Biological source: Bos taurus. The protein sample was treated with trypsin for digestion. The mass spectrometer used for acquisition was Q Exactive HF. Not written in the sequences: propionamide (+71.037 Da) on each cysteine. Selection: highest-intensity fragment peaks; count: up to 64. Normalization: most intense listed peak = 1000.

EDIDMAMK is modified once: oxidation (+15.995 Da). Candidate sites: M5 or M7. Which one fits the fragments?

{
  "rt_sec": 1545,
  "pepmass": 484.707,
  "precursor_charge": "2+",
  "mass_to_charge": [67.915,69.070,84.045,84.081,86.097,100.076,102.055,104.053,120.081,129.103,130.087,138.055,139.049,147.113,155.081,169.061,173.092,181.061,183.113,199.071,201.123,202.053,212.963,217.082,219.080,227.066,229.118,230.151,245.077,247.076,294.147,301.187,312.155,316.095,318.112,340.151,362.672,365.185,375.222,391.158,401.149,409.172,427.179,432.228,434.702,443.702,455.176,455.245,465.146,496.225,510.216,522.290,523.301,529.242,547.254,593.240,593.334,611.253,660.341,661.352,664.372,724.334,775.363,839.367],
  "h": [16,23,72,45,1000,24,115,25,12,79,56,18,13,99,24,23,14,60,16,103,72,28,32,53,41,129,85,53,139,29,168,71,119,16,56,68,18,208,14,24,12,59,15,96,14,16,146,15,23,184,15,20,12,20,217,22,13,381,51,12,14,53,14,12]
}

ion(s): y2 at 294.147 and y3 at 365.185 | fits: M7 | does not fit: M5. The peptide is EDIDMAM[Oxidation]K, with the modification on M7.

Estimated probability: 99%
Fragment assignments: [(84.045, "E-H2O immonium"), (84.081, "K-NH3 immonium"), (86.097, "L/I immonium"), (102.055, "a1"), (104.053, "M immonium"), (129.103, "y1-H2O"), (130.087, "y1-NH3"), (147.113, "y1"), (201.123, "internal DI-CO"), (217.082, "a2"), (219.080, "internal AM[Oxidation]"), (227.066, "b2-H2O"), (229.118, "internal DI"), (230.151, "y2-CH4SO"), (245.077, "b2"), (247.076, "internal DM"), (294.147, "y2"), (301.187, "y3-CH4SO"), (318.112, "internal DMA"), (340.151, "b3-H2O"), (362.672, "y6++"), (365.185, "y3"), (432.228, "y4-CH4SO"), (455.176, "b4-H2O"), (465.146, "internal DMAM[Oxidation]"), (496.225, "y4"), (547.254, "y5-CH4SO"), (593.240, "y5-H2O"), (611.253, "y5"), (660.341, "y6-CH4SO"), (724.334, "y6"), (775.363, "y7-CH4SO"), (839.367, "y7")]